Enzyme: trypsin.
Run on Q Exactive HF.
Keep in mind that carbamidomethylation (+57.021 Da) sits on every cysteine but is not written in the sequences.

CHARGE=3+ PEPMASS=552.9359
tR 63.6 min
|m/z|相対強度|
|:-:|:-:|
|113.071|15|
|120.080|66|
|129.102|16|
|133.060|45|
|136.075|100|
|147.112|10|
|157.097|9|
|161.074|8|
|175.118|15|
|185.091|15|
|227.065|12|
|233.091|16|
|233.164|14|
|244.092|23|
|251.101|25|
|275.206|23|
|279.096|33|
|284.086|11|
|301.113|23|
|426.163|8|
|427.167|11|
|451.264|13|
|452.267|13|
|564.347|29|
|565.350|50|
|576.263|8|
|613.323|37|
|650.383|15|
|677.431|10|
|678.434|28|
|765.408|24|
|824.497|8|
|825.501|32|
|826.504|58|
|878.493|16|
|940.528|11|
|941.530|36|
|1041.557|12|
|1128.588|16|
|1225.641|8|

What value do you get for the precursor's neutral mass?
1655.786 Da, found by subtracting 1.00728 from the m/z and multiplying the difference by 3.

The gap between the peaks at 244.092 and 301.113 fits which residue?
The two peaks differ by 57.021; this matches glycine (G), residue mass 57.021.

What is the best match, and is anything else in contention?
DQGMPSYLDFLDKK
Probability correct: 0.99

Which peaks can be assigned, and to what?
* 120.080 = Imm-F
* 129.102 = y1-H2O
* 136.075 = Imm-Y
* 147.112 = y1
* 157.097 = internal PS-CO
* 185.091 = internal PS
* 227.065 = b2-NH3
* 233.091 = internal SY-H2O
* 244.092 = b2
* 251.101 = internal SY
* 275.206 = y2
* 284.086 = b3-NH3
* 301.113 = b3
* 576.263 = internal PSYLD
* 613.323 = y10++
* 650.383 = y5
* 765.408 = y6
* 878.493 = y7
* 1041.557 = y8
* 1128.588 = y9
* 1225.641 = y10